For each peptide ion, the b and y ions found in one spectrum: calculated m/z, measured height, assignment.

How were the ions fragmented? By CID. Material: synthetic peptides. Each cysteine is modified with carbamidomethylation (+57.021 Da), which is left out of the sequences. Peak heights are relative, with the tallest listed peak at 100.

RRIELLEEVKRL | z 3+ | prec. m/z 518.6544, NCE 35
157.1084 <7> b2^2+; 258.1868 <11> y4^2+; 278.1717 <57> b4^2+;
288.2030 <9> y2; 313.2095 <11> b2; 322.7081 <5> y5^2+;
334.7137 <20> b5^2+; 387.2294 <25> y6^2+; 391.2558 <20> b6^2+;
416.2980 <22> y3; 426.2935 <6> b3; 443.7715 <10> y7^2+;
455.7771 <54> b7^2+; 500.3135 <100> y8^2+; 515.3664 <6> y4;
555.3362 <2> b4; 569.8326 <25> b9^2+; 621.3768 <4> y10^2+;
633.8801 <75> b10^2+; 644.4090 <34> y5; 668.4202 <8> b5;
711.9306 <14> b11^2+; 773.4516 <34> y6; 781.5043 <4> b6;
886.5356 <10> y7; 910.5469 <2> b7; 999.6197 <13> y8;
1039.5895 <1> b8; 1128.6624 <1> y9; 1241.7463 <1> y10

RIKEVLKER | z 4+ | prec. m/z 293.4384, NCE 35
88.0631 <1> y1^2+; 133.4340 <1> b3^3+; 144.7570 <1> y3^3+;
152.5844 <10> y2^2+; 175.1190 <47> y1; 182.4517 <6> y4^3+;
199.6473 <9> b3^2+; 209.4710 <3> b5^3+; 216.6319 <46> y3^2+;
247.1657 <27> b6^3+; 264.1686 <29> b4^2+; 270.1924 <92> b2;
273.1739 <33> y4^2+; 304.1616 <100> y2; 313.7029 <62> b5^2+;
322.7081 <49> y5^2+; 332.8782 <17> b8^3+; 338.8817 <10> y8^3+;
370.2449 <31> b6^2+; 387.2294 <68> y6^2+; 398.2874 <41> b3;
432.2565 <36> y3; 434.2924 <14> b7^2+; 451.2769 <20> y7^2+;
507.8189 <11> y8^2+; 527.3300 <6> b4; 545.3406 <7> y4

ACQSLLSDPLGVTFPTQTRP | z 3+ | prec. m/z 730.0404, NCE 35
232.0750 <6> b2; 251.1426 <2> y4^2+; 272.1717 <3> y2;
301.6665 <2> y5^2+; 350.1928 <8> y6^2+; 360.1336 <9> b3;
373.2194 <6> y3; 423.7271 <12> y7^2+; 447.1656 <11> b4;
474.2509 <8> y8^2+; 501.2780 <7> y4; 523.7851 <6> y9^2+;
552.2958 <9> y10^2+; 560.2497 <50> b5; 602.3256 <13> y5;
608.8379 <21> y11^2+; 657.3643 <35> y12^2+; 673.3338 <100> b6;
699.3784 <90> y6; 714.8777 <47> y13^2+; 758.3937 <22> y14^2+;
760.3658 <14> b7; 846.4468 <31> y7; 871.4778 <16> y16^2+;
875.3928 <25> b8; 947.4945 <28> y8; 972.4455 <10> b9;
1037.0253 <24> b19^2+; 1046.5629 <6> y9; 1085.5295 <18> b10;
1103.5844 <8> y10; 1142.5510 <19> b11; 1216.6685 <9> y11;
1241.6195 <11> b12; 1313.7212 <2> y12; 1342.6671 <7> b13;
1489.7356 <5> b14

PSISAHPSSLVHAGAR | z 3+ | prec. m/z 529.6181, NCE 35
152.0924 <1> y3^2+; 175.1190 <10> y1; 185.0921 <6> b2;
246.1561 <1> y2; 256.1404 <8> y5^2+; 297.1557 <1> b6^2+;
298.1761 <3> b3; 303.1775 <6> y3; 305.6746 <3> y6^2+;
362.2166 <1> y7^2+; 374.2146 <20> y4; 385.2082 <5> b4;
389.1981 <4> b8^2+; 405.7327 <5> y8^2+; 432.7141 <3> b9^2+;
449.2487 <3> y9^2+; 456.2453 <9> b5; 489.2562 <8> b10^2+;
497.7751 <100> y10^2+; 511.2736 <86> y5; 566.3045 <14> y11^2+;
593.3042 <26> b6; 601.8231 <9> y12^2+; 607.3198 <17> b12^2+;
610.3420 <8> y6; 642.8384 <8> b13^2+; 645.3391 <61> y13^2+;
671.3491 <1> b14^2+; 690.3569 <2> b7; 701.8811 <25> y14^2+;
706.8677 <6> b15^2+; 723.4260 <3> y7; 745.3972 <41> y15^2+;
777.3890 <1> b8; 810.4581 <5> y8; 864.4210 <1> b9;
897.4901 <2> y9; 977.5051 <4> b10; 994.5428 <11> y10;
1076.5735 <3> b11

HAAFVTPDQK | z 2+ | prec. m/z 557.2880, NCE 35
209.1033 <48> b2; 275.1714 <29> y2; 280.1404 <12> b3;
314.1661 <1> b6^2+; 344.1872 <1> y6^2+; 362.6925 <1> b7^2+;
390.1983 <2> y3; 420.2060 <1> b8^2+; 427.2088 <19> b4;
453.2400 <1> y8^2+; 484.2352 <1> b9^2+; 487.2511 <30> y4;
526.2772 <27> b5; 588.2988 <23> y5; 627.3250 <26> b6;
687.3672 <26> y6; 724.3777 <1> b7; 834.4356 <39> y7;
839.4046 <72> b8; 905.4727 <100> y8; 967.4632 <9> b9;
976.5098 <26> y9

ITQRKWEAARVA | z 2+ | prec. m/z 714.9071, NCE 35
215.1390 <1> b2; 343.1976 <1> b3; 345.2245 <5> y3;
407.2401 <2> b6^2+; 416.2616 <10> y4; 465.7614 <6> y8^2+;
487.2987 <67> y5; 499.2987 <17> b4; 507.2800 <2> b8^2+;
542.7985 <8> b9^2+; 543.8120 <12> y9^2+; 616.3413 <17> y6;
620.8491 <100> b10^2+; 627.3937 <18> b5; 658.3651 <7> y11^2+;
670.3833 <43> b11^2+; 802.4206 <39> y7; 813.4730 <10> b6;
930.5156 <53> y8; 942.5156 <67> b7; 1013.5527 <7> b8;
1084.5898 <9> b9; 1086.6167 <1> y9; 1214.6753 <1> y10;
1240.6909 <1> b10; 1315.7229 <1> y11

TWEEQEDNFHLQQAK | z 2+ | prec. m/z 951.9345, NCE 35
288.1343 <14> b2; 346.2085 <12> y3; 417.1768 <14> b3;
436.2429 <1> y7^2+; 474.2671 <31> y4; 493.2643 <2> y8^2+;
546.2195 <15> b4; 550.7778 <2> y9^2+; 587.3511 <66> y5;
615.2991 <2> y10^2+; 674.2780 <12> b5; 679.3284 <4> y11^2+;
715.3046 <2> b11^2+; 724.4100 <98> y6; 743.8497 <37> y12^2+;
779.3339 <3> b12^2+; 803.3206 <14> b6; 808.3710 <94> y13^2+;
843.3632 <6> b13^2+; 871.4785 <53> y7; 878.8817 <21> b14^2+;
901.4106 <19> y14^2+; 918.3476 <30> b7; 985.5214 <100> y8;
1032.3905 <7> b8; 1100.5483 <88> y9; 1179.4589 <23> b9;
1229.5909 <85> y10; 1316.5178 <62> b10; 1357.6495 <43> y11;
1429.6019 <72> b11; 1486.6921 <33> y12; 1557.6605 <49> b12;
1615.7347 <22> y13; 1685.7190 <27> b13; 1756.7561 <15> b14

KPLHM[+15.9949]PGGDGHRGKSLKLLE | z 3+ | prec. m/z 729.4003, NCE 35
226.1550 <2> b2; 261.1445 <4> y2; 308.2074 <1> y5^2+;
312.1703 <1> b5^2+; 339.2391 <3> b3; 374.2286 <6> y3;
389.2074 <1> b7^2+; 415.7709 <1> y7^2+; 444.2816 <1> y8^2+;
475.2317 <2> b9^2+; 476.2980 <8> b4; 502.3235 <6> y4;
522.3322 <3> y9^2+; 572.2719 <4> b11^2+; 590.8617 <12> y10^2+;
615.4076 <19> y5; 619.3724 <100> y11^2+; 623.3334 <7> b5;
650.3224 <8> b12^2+; 702.4396 <47> y6; 705.3966 <7> y13^2+;
720.3862 <75> b6; 733.9073 <2> y14^2+; 742.8806 <5> b14^2+;
777.4076 <2> b7; 782.4337 <26> y15^2+; 786.3966 <3> b15^2+;
830.5346 <1> y7; 834.4291 <4> b8; 842.9387 <8> b16^2+;
855.9514 <14> y16^2+; 887.5560 <3> y8; 906.9861 <23> b17^2+;
924.4809 <42> y17^2+; 949.4560 <33> b9; 963.5281 <9> b18^2+;
981.0229 <11> y18^2+; 1006.4775 <1> b10; 1020.0702 <11> b19^2+;
1043.6571 <1> y9; 1143.5364 <1> b11; 1180.7161 <12> y10;
1237.7375 <3> y11

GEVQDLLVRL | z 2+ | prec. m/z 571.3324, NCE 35
187.0713 <2> b2; 286.1397 <5> b3; 288.2030 <36> y2;
307.2234 <1> y5^2+; 387.2714 <21> y3; 414.1983 <3> b4;
428.7662 <3> y7^2+; 478.3004 <20> y8^2+; 500.3555 <18> y4;
505.7851 <100> b9^2+; 529.2253 <3> b5; 542.8217 <2> y9^2+;
613.4396 <7> y5; 642.3093 <10> b6; 728.4665 <15> y6;
755.3934 <13> b7; 854.4618 <27> b8; 856.5251 <12> y7;
955.5935 <3> y8; 1010.5629 <3> b9

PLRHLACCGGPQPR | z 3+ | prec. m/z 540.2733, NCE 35
175.1190 <6> y1; 184.1263 <1> b3^2+; 200.6188 <2> y3^2+;
211.1441 <5> b2; 249.1452 <7> y4^2+; 252.6557 <4> b4^2+;
272.1717 <31> y2; 277.6559 <3> y5^2+; 306.1666 <2> y6^2+;
309.1977 <22> b5^2+; 344.7163 <58> b6^2+; 367.2452 <12> b3;
386.1819 <15> y7^2+; 400.2303 <9> y3; 424.7316 <56> b7^2+;
466.1973 <56> y8^2+; 497.2831 <56> y4; 501.7159 <23> y9^2+;
504.3041 <48> b4; 504.7469 <54> b8^2+; 554.3045 <36> y5;
558.2579 <7> y10^2+; 561.7684 <43> b10^2+; 610.2948 <10> b11^2+;
611.3260 <100> y6; 617.3882 <27> b5; 626.7874 <19> y11^2+;
674.3241 <42> b12^2+; 688.4253 <61> b6; 704.8379 <64> y12^2+;
722.8505 <4> b13^2+; 761.3799 <31> y13^2+; 771.3566 <60> y7;
848.4559 <4> b7; 931.3873 <46> y8; 1002.4244 <19> y9;
1008.4866 <1> b8; 1065.5081 <2> b9; 1115.5084 <1> y10;
1122.5295 <3> b10; 1219.5823 <1> b11; 1252.5674 <1> y11

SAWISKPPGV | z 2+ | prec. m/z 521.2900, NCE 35
159.0764 <6> b2; 175.1077 <1> y2; 272.1605 <3> y3;
337.1870 <1> b6^2+; 345.1557 <37> b3; 349.2158 <1> y7^2+;
369.2133 <13> y4; 434.2398 <2> b8^2+; 442.2554 <100> y8^2+;
458.2398 <41> b4; 462.7505 <6> b9^2+; 477.7740 <1> y9^2+;
497.3082 <19> y5; 545.2719 <12> b5; 584.3402 <82> y6;
673.3668 <6> b6; 697.4243 <41> y7; 770.4196 <1> b7;
867.4723 <1> b8; 883.5036 <3> y8; 924.4938 <1> b9

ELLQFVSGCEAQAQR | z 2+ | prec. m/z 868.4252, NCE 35
243.1339 <1> b2; 303.1775 <4> y2; 356.2180 <2> b3;
374.2146 <17> y3; 460.2061 <1> y8^2+; 484.2766 <5> b4;
502.2732 <20> y4; 553.2564 <1> y10^2+; 573.3104 <17> y5;
626.7906 <2> y11^2+; 631.3450 <11> b5; 690.8199 <15> y12^2+;
702.3529 <14> y6; 730.4134 <24> b6; 747.3619 <20> y13^2+;
817.4454 <12> b7; 862.3836 <5> y7; 874.4669 <1> b8;
919.4050 <48> y8; 1006.4371 <100> y9; 1034.4976 <5> b9;
1105.5055 <36> y10; 1163.5402 <8> b10; 1234.5773 <11> b11;
1252.5739 <25> y11; 1362.6359 <13> b12; 1380.6324 <3> y12;
1433.6730 <7> b13; 1493.7166 <1> y13; 1561.7316 <7> b14;
1606.8007 <1> y14

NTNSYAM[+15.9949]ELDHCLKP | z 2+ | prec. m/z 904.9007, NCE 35
330.1408 <1> b3; 357.2496 <3> y3; 417.1729 <5> b4;
517.2803 <10> y4; 580.2361 <2> b5; 646.7642 <4> b11^2+;
651.2733 <7> b6; 654.3392 <53> y5; 726.7795 <14> b12^2+;
740.3340 <11> y12^2+; 769.3661 <61> y6; 783.3216 <33> b13^2+;
797.3554 <30> y13^2+; 798.3087 <15> b7; 847.3691 <87> b14^2+;
847.8793 <87> y14^2+; 882.4502 <16> y7; 927.3513 <1> b8;
1011.4928 <13> y8; 1040.4353 <9> b9; 1155.4623 <23> b10;
1158.5282 <23> y9; 1229.5653 <26> y10; 1292.5212 <15> b11;
1392.6287 <10> y11; 1452.5519 <11> b12; 1479.6606 <6> y12;
1565.6359 <100> b13; 1693.7308 <1> b14; 1694.7512 <1> y14

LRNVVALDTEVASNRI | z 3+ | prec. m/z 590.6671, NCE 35
242.1555 <1> b4^2+; 245.1426 <1> y4^2+; 270.1924 <1> b2;
280.6612 <1> y5^2+; 288.2030 <2> y2; 327.2083 <1> b6^2+;
330.1954 <4> y6^2+; 383.7503 <4> b7^2+; 384.2354 <2> b3;
394.7167 <1> y7^2+; 402.2459 <18> y3; 441.2638 <4> b8^2+;
445.2405 <3> y8^2+; 483.3038 <3> b4; 489.2780 <44> y4;
491.7876 <13> b9^2+; 502.7540 <2> y9^2+; 556.3090 <37> b10^2+;
559.2960 <2> y10^2+; 560.3151 <48> y5; 582.3722 <12> b5;
594.8146 <1> y11^2+; 605.8431 <19> b11^2+; 641.3617 <51> b12^2+;
644.3488 <1> y12^2+; 653.4093 <6> b6; 659.3835 <25> y6;
684.8777 <17> b13^2+; 741.8992 <4> b14^2+; 766.4934 <7> b7;
788.4261 <3> y7; 819.9497 <100> b15^2+; 828.9550 <2> y15^2+;
881.5203 <8> b8; 889.4738 <1> y8; 982.5680 <2> b9;
1004.5007 <1> y9; 1111.6106 <5> b10; 1117.5848 <1> y10;
1188.6219 <1> y11; 1210.6790 <1> b11; 1281.7162 <1> b12;
1368.7482 <1> b13